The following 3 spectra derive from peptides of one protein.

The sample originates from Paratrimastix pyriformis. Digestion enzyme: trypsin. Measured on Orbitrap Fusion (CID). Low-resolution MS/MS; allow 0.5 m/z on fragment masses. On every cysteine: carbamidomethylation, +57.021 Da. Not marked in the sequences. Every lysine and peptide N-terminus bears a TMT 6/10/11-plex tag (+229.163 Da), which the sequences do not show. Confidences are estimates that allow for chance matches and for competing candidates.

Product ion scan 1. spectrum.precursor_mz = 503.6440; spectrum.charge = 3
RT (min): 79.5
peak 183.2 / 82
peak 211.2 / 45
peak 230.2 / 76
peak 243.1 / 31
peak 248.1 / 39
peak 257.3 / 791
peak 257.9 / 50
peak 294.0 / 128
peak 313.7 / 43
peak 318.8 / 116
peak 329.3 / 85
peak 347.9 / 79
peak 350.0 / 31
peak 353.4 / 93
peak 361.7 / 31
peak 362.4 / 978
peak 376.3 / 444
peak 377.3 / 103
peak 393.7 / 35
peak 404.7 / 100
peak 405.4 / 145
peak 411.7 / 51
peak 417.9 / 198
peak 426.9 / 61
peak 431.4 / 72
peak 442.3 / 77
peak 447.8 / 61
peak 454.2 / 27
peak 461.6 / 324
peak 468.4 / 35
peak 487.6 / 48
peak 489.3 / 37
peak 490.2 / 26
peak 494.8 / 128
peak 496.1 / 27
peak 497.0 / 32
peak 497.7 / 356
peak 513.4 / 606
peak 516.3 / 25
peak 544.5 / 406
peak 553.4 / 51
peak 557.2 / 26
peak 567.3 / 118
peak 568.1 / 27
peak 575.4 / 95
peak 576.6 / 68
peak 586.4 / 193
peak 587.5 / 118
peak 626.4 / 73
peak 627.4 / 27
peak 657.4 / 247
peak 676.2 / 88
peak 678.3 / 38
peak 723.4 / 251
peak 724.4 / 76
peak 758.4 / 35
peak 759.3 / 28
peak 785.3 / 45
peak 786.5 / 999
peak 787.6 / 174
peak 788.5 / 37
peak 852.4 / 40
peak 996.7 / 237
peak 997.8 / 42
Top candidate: SNILEPIHK, confident
Peak labels:
- 376.3: y1
- 513.4: y2
- 257.3: y2++
- 313.7: y3++
- 723.4: y4
- 362.4: y4++
- 426.9: y5++
- 431.4: b2
- 544.5: b3
- 657.4: b4
- 329.3: b4++
- 786.5: b5
- 442.3: b6++
- 996.7: b7
- 567.3: b8++
- 417.9: y5-H2O++
- 516.3: a3
- 497.7: prec-H2O+++
- 377.3: y1 isotope
- 724.4: y4 isotope
- 787.6: b5 isotope
- 997.8: b7 isotope

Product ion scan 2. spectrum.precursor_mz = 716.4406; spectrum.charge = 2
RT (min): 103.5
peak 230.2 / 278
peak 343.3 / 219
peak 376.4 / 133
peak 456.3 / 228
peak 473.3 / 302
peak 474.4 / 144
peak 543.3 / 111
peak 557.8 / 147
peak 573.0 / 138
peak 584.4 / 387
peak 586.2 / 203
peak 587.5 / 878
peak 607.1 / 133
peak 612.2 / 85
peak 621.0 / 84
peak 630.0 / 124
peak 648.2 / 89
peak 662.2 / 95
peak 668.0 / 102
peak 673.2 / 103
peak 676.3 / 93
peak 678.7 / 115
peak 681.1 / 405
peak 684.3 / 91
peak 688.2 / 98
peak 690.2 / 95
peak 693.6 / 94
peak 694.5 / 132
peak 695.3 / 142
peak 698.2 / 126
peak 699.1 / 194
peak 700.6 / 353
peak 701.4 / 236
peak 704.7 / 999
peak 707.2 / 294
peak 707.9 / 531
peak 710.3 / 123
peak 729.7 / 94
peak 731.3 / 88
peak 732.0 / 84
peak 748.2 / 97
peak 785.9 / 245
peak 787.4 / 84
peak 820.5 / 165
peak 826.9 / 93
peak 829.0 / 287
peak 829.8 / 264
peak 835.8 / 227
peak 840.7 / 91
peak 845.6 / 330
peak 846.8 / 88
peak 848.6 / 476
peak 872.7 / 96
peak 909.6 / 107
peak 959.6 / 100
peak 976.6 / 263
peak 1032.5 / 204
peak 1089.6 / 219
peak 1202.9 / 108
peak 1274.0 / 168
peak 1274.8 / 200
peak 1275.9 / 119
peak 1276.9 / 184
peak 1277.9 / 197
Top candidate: LLQFNPNK, confident
Peak labels:
- 376.4: y1
- 587.5: y3
- 701.4: y4
- 848.6: y5
- 976.6: y6
- 1089.6: y7
- 343.3: b1
- 456.3: b2
- 584.4: b3
- 845.6: b5

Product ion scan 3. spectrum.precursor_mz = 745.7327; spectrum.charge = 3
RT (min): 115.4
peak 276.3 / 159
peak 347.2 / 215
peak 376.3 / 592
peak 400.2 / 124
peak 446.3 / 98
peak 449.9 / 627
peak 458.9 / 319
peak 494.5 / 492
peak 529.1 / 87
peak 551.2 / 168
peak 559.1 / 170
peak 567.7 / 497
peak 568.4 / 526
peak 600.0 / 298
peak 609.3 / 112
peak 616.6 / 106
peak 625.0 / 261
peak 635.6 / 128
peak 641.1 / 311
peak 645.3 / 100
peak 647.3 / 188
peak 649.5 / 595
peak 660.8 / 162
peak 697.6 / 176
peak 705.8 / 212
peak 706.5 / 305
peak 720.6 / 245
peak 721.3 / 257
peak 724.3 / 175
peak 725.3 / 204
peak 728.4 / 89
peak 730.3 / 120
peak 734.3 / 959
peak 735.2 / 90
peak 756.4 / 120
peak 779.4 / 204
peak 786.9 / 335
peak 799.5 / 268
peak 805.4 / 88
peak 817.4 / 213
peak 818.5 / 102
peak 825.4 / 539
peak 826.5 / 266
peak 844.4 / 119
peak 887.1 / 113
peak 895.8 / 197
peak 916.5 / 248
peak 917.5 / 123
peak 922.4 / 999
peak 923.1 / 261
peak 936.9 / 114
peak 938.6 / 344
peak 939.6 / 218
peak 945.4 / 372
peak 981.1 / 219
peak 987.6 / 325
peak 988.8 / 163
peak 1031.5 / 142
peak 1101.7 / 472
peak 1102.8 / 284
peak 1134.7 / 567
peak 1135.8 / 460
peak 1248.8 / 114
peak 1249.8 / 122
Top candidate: TLDNGSVANPVLTDYVATR, confident
Peak labels:
- 276.3: y2
- 347.2: y3
- 446.3: y4
- 609.3: y5
- 724.3: y6
- 825.4: y7
- 938.6: y8
- 1134.7: y10
- 567.7: y10++
- 1248.8: y11
- 625.0: y11++
- 660.8: y12++
- 817.4: b6
- 916.5: b7
- 987.6: b8
- 1101.7: b9
- 551.2: b9++
- 600.0: b10++
- 649.5: b11++
- 756.4: b13++
- 895.8: b15++
- 945.4: b16++
- 799.5: b6-H2O
- 818.5: b6 isotope
- 826.5: y7 isotope
- 917.5: b7 isotope
- 939.6: y8 isotope
- 988.8: b8 isotope
- 1102.8: b9 isotope
- 1135.8: y10 isotope

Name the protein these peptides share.
Mitogen-activated protein kinase (PAPYR_8005, A0ABQ8UBN5).

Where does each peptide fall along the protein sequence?
SNILEPIHK (105-113), TLDNGSVANPVLTDYVATR (163-181), LLQFNPNK (283-290).

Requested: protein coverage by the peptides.
7% (36 of 550 residues).